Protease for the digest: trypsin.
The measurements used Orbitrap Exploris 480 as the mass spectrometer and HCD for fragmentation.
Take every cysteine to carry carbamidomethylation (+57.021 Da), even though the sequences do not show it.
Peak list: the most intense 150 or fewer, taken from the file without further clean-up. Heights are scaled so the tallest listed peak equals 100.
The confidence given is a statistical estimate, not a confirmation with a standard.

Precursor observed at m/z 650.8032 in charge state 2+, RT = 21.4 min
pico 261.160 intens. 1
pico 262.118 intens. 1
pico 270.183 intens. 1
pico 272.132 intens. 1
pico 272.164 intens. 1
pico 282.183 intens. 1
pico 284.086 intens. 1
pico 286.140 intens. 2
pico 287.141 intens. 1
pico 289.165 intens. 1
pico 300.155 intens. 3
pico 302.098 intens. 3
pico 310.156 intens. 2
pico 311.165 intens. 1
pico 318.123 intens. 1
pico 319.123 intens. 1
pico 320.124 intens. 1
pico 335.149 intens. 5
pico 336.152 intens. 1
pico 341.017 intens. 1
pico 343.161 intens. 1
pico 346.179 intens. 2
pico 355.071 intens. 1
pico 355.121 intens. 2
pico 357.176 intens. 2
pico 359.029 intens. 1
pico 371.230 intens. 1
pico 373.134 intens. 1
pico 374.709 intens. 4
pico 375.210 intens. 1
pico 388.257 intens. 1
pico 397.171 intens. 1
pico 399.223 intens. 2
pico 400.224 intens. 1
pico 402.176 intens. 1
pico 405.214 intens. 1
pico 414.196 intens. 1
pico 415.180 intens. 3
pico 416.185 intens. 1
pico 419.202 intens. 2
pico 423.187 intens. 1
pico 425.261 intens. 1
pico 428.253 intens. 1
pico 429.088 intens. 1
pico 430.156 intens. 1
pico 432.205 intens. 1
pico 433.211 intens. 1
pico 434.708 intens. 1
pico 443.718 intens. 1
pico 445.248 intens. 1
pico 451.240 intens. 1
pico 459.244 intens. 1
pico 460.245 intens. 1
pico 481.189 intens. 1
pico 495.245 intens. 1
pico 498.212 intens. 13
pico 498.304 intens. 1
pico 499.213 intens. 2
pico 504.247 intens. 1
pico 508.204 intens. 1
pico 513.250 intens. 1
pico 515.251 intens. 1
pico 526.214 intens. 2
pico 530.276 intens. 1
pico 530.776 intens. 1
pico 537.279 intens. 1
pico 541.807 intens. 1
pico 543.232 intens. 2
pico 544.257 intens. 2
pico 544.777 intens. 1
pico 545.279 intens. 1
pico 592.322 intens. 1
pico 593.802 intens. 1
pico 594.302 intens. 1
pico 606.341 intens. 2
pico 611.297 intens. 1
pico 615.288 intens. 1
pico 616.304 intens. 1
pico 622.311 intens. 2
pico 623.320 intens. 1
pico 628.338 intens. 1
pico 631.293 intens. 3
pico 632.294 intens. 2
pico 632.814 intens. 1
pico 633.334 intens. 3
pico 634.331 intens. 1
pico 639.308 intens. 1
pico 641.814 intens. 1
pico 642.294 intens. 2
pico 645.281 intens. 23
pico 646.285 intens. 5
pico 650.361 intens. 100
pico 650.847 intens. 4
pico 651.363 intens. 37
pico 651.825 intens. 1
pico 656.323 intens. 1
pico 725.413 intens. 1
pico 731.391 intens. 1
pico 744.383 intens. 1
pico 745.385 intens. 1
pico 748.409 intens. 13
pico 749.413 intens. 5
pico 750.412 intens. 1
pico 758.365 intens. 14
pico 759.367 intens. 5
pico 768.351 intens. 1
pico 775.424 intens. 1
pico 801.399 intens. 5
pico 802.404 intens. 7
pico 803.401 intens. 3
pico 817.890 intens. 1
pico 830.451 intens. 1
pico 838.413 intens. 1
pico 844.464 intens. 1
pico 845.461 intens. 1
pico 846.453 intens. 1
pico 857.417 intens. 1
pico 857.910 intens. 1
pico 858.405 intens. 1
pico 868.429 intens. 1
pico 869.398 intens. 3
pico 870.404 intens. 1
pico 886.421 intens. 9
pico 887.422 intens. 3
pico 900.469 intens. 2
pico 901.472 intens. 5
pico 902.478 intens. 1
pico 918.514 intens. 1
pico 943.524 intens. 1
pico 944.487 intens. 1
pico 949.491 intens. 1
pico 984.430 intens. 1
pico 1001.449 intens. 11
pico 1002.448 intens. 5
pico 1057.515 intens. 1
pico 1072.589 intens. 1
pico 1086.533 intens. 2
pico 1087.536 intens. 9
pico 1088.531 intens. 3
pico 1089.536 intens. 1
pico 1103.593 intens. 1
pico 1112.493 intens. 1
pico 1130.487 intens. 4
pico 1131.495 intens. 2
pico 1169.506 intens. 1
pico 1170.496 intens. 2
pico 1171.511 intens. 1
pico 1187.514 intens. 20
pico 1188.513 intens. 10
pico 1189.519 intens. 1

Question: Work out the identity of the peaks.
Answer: y2+ +CR at 335.15; y3+ +Y at 498.21; y4+ +F at 645.28; y5+ +L at 758.37; y6+ +Q at 886.42; y6++ at 443.72; y7+ +D at 1001.45; y8+ +E at 1130.49; y9+ +G at 1187.51; b3+ +IGE at 300.16; b4+ +D at 415.18; b6+ +QL at 656.32; y2-NH3+ at 318.12; y3-NH3+ at 481.19; y6-NH3+ at 869.40; y7-NH3+ at 984.43; y9-H2O+ at 1169.51; y9-NH3+ at 1170.50; b4-H2O+ at 397.17; b5-NH3+ at 526.21; p-NH3++ at 642.29; internal LF at 261.16; internal GED-H2O at 284.09; internal GED at 302.10; internal DQL at 357.18; internal EDQ at 373.13; internal GEDQ at 430.16; internal DQLF at 504.25; y2+ M+1 at 336.15; b4+ M+1 at 416.19; y3+ M+1 at 499.21; y4+ M+1 at 646.29; y5+ M+1 at 759.37; y6-NH3+ M+1 at 870.40; y6+ M+1 at 887.42; y7+ M+1 at 1002.45; y8+ M+1 at 1131.50; y9+ M+1 at 1188.51; y9+ M+2 at 1189.52

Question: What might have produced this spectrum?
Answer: IGEDQLFYCR
Assignment confidence: 99%
Apparently also in the isolation window: LVGEVGLGDFHR/2 at m/z 649.85, with b3+ at 270.18; b4+ at 399.22; y3+ at 459.24; y5+ at 631.29; b8+ at 725.41; y7+ at 801.40; y8+ at 900.47; y10+ at 1086.53